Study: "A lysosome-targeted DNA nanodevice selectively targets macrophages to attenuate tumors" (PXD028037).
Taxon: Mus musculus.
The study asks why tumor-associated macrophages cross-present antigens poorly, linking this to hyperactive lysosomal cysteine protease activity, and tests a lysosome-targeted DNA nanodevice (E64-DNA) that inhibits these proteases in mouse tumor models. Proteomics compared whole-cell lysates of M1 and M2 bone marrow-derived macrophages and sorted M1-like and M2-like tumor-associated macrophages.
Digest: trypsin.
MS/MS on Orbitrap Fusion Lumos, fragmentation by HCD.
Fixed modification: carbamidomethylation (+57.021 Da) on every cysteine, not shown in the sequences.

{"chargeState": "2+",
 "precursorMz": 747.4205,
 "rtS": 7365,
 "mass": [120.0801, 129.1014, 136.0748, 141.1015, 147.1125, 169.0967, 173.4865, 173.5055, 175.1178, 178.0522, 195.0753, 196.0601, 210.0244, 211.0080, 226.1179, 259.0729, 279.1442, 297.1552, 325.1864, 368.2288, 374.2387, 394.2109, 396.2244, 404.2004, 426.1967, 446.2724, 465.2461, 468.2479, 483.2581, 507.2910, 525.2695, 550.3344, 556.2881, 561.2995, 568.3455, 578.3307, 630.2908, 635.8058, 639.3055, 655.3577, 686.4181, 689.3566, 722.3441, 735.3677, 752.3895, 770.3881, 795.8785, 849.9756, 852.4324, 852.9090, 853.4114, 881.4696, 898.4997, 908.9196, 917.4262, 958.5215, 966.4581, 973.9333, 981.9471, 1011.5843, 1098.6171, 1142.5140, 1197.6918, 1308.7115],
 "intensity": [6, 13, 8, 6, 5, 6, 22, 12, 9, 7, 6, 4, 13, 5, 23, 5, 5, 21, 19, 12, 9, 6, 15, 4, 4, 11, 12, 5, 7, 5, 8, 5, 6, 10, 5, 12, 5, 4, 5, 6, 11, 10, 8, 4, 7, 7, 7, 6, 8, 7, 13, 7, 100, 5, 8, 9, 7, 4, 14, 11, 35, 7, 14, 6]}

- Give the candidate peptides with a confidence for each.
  {"APQVSIPDVNVNLK": "99%"}

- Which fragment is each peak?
  y1-H2O = 129.1014, a2 = 141.1015, y1 = 147.1125, b2 = 169.0967, int. PQ = 226.1179, b3-H2O = 279.1442, b3 = 297.1552, int. PQV = 325.1864, a4 = 368.2288, y3 = 374.2387, b4 = 396.2244, int. PDVN = 426.1967, b5-H2O = 465.2461, b5 = 483.2581, int. PDVNV = 525.2695, b6-H2O = 578.3307, int. PDVNVN = 639.3055, y6 = 686.4181, y8-NH3 = 881.4696, y8 = 898.4997, y9 = 1011.5843, y10 = 1098.6171, y11 = 1197.6918, y12-NH3 = 1308.7115

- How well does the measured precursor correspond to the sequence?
  m/z (calc) = 747.4197; error = +1.0 ppm.